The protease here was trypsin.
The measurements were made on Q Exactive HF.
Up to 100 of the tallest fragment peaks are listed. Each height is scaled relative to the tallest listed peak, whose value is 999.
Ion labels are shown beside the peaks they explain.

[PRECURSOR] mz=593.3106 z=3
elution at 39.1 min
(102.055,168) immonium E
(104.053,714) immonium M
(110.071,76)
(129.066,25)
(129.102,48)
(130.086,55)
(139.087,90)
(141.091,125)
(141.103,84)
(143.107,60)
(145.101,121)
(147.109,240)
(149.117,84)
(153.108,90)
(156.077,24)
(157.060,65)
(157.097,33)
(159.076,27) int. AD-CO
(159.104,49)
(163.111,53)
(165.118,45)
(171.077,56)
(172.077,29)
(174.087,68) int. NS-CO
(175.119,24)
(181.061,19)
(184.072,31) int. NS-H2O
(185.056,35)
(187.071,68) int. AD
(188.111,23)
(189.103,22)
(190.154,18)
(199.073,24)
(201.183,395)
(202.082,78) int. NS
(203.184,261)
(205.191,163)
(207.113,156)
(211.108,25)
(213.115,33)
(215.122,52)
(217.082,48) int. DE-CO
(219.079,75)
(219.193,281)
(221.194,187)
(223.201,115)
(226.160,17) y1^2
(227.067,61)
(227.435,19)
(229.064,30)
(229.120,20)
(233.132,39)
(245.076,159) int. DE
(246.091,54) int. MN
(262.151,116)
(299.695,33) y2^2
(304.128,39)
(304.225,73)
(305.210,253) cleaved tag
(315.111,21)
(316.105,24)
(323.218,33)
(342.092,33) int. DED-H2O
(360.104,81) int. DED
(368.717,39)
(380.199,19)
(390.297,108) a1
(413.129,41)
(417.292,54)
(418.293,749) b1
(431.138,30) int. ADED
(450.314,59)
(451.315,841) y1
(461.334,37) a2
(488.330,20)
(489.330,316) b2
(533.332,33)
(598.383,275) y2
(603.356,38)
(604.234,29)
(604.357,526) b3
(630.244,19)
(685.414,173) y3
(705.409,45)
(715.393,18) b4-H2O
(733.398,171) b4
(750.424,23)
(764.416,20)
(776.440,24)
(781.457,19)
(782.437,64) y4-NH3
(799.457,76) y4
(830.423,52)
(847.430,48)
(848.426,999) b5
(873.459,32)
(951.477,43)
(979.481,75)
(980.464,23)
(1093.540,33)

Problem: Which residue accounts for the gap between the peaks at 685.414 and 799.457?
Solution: Gap: 114.043 | Match: asparagine (N) | Residue mass: 114.043

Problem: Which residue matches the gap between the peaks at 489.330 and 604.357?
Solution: The gap is 115.027, which matches aspartate (D), residue mass 115.027.

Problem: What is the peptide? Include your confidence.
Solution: [iTRAQ8plex]-LADEDMNSFK[iTRAQ8plex]
Confidence: secure, 99%

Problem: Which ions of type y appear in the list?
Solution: y1, y2, y3 and y4.

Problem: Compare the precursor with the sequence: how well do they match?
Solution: Against the calculated m/z of 593.3132, the error is -4.4 ppm.